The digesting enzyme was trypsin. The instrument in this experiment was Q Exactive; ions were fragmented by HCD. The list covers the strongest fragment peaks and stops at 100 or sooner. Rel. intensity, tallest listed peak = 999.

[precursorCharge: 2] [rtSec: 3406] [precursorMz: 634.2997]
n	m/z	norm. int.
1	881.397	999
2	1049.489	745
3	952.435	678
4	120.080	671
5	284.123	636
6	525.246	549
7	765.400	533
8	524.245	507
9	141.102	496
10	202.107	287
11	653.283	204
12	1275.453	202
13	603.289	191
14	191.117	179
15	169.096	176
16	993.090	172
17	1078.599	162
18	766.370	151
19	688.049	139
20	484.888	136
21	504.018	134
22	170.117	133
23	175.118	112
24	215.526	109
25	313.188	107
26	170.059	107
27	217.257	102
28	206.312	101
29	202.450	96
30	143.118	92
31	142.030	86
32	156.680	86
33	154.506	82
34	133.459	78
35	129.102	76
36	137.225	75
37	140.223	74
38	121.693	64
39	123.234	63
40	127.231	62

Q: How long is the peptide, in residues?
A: It contains 11 residues.

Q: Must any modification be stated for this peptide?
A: No modification to report.

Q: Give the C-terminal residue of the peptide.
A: Arginine, i.e. R.

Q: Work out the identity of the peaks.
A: 175.118 [y1+ +R]; 524.245 [y4+ +GYE]; 653.283 [y5+ +E]; 766.370 [y6+ +L]; 881.397 [y7+ +D]; 952.435 [y8+ +A]; 1049.489 [y9+ +P]; 525.246 [y9++]; 191.117 [a2+]; 141.102 [internal AP-CO]; 169.096 [internal AP]; 284.123 [internal PAD]; 120.080 [imm(F)]

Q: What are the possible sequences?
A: {"FAPADLEGYER": 0.99}

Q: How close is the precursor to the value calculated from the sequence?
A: Computed m/z 634.3013, giving -2.5 ppm error.

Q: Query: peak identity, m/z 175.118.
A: It is y1+ at m/z 175.118: the last residue (R), charge 1+.